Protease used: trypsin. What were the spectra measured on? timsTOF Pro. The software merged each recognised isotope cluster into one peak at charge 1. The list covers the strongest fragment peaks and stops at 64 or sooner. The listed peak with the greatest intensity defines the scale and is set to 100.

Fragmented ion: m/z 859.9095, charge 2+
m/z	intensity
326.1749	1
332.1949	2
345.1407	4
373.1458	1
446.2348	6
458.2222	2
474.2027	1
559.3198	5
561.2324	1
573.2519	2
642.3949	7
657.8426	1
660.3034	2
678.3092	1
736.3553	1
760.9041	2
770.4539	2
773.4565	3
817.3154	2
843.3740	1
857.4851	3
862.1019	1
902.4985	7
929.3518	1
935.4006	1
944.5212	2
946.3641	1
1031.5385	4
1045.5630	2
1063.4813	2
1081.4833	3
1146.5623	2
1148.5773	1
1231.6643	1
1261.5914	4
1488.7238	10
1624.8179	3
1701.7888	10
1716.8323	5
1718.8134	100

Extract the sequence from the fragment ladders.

For precursor m/z 859.9095 and charge 2+: neutral mass 1717.804 Da.

Reading from the C-terminal end, the y series starts at water plus a proton (19.018):
y(n) 332.1949: +313.1771 = an unresolved gap
y(n) 446.2348: +114.0399 = N
y(n) 559.3198: +113.0850 = L/I
y(n) 773.4565: +214.1367 = a gap that may be L/I + T (this step gives no order)
y(n) 902.4985: +129.0420 = E
y(n) 1031.5385: +129.0400 = E
y(n) 1146.5623: +115.0238 = D
y(n) 1261.5914: +115.0291 = D
y(n) 1488.7238: +227.1324 = a gap that may be A + R, or L/I + N, or Q + V (this step gives no order)
Whole peptide (MH+) minus the last y ion: 230.09 = a gap that may be E + T (this step gives no order)

b series (read from the N-terminus; start 1.007, a proton):
b(n) 345.1407: +344.1334 = an unresolved gap
b(n) 458.2222: +113.0815 = L/I
b(n) 573.2519: +115.0297 = D
b(n) 817.3154: +244.0635 = a gap that may be D + E (this step gives no order)
b(n) 946.3641: +129.0487 = E

Across the two ladders, b 345.1407 to the complement of y 1488.7238: 114.05 = N

Result: [gap 230.09]NLDDEE[gap 214.1367]LN[gap 313.1771], incomplete where a mass is shown. L is written for L/I.

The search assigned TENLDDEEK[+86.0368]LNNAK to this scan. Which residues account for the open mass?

230.09 Da is TE, whose residues add up to 230.090.
214.1367 Da is K[+86.0368], whose residues add up to 214.132.
313.1771 Da is NAK, whose residues add up to 313.175.
The whole peptide comes to 1717.801 Da, against 1717.804 measured.

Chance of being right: 90%
Fragment matches: y(3) = 332.19, b(3) = 345.14, y(4) = 446.23, b(4) = 458.22, y(5) = 559.32, b(5) = 573.25, y(12)-NH3(2+) = 736.36, y(6) = 773.46, b(7) = 817.32, y(7) = 902.50, b(8)-NH3 = 929.35, b(8) = 946.36, y(8) = 1031.54, y(9) = 1146.56, y(10) = 1261.59, y(12) = 1488.72, parent = 1718.81